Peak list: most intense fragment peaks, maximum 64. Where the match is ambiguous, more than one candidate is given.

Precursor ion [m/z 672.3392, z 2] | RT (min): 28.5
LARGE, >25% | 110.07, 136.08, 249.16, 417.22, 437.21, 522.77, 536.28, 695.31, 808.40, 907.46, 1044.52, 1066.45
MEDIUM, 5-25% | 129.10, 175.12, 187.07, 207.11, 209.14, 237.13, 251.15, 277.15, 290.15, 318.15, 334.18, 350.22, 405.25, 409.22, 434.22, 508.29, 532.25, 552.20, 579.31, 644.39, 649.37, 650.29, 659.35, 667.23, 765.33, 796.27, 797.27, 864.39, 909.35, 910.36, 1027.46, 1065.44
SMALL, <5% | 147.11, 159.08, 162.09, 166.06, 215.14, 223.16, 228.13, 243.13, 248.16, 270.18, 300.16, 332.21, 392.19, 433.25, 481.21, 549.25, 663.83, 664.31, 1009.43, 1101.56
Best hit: DAIHVLYDNQR - firm
Modified residues: none | Calculated mass: 1342.6630 Da | Precursor error: +0.7 ppm | Matched intensity: 64% | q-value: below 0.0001
Interpreted peaks: 110.07: imm(H); 136.08: imm(Y); 159.08: a2; 175.12: y1; 187.07: b2; 209.14: int(HV-CO); 223.16: int(IH-CO); 237.13: int(HV); 251.15: int(IH); 300.16: b3; 350.22: int(IHV); 409.22: a4; 417.22: y3; 437.21: b4; 508.29: a5; 522.77: y8^2+; 532.25: y4; 536.28: b5; 579.31: y9^2+; 649.37: b6; 663.83: parent-NH3^2+; 695.31: y5; 808.40: y6; 907.46: y7; 1044.52: y8
Another precursor seems to contribute: YIGVIEDGC(+57.02)C(+57.02)R (2+, m/z 671.30): 277.15: b2; 334.18: b3; 433.25: b4; 552.20: y4; 667.23: y5; 796.27: y6; 909.35: y7; 1065.44: y9

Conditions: Sample origin: Photorhabdus laumondii. Protease for the digest: trypsin. Instrument of acquisition: Q Exactive.